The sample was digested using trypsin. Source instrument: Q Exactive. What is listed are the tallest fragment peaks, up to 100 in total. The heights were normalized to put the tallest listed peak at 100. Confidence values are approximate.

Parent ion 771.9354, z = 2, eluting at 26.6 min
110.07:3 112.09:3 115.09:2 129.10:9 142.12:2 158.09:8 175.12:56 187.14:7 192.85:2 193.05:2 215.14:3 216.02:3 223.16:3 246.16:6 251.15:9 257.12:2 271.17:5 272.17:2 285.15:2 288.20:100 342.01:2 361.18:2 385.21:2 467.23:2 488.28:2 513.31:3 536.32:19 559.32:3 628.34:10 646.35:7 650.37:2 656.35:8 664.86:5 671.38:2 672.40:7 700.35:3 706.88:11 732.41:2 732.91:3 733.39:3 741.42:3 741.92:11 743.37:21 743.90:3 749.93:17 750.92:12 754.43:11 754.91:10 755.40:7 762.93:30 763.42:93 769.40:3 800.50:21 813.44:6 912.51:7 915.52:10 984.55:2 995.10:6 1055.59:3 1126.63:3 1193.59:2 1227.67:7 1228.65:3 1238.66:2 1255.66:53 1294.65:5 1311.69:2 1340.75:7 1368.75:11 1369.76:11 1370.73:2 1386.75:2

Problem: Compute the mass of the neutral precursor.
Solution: M = (m/z − 1.00728) × 2 = 1541.856 Da.

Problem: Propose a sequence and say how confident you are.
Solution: {"ITGAERDKLAAELR": "99%"}

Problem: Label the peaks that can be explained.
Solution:
imm(R-NH3): 112.09
y1-NH3: 158.09
y1: 175.12
a2: 187.14
b2: 215.14
y2-NH3: 271.17
y2: 288.20
internal LAAE: 385.21
y4: 488.28
internal RDKL: 513.31
y9(2+): 536.32
y5: 559.32
b6: 628.34
y12-NH3(2+): 656.35
y12(2+): 664.86
y6: 672.40
y13-NH3(2+): 706.88
b7: 743.37
parent-H2O(2+): 762.93
parent-NH3(2+): 763.42
y7: 800.50
y8: 915.52
b9: 984.55
b10: 1055.59
b11: 1126.63
a12: 1227.67
b12-NH3: 1238.66
b12: 1255.66
y12-NH3: 1311.69
a13: 1340.75
b13: 1368.75
b13+i: 1369.76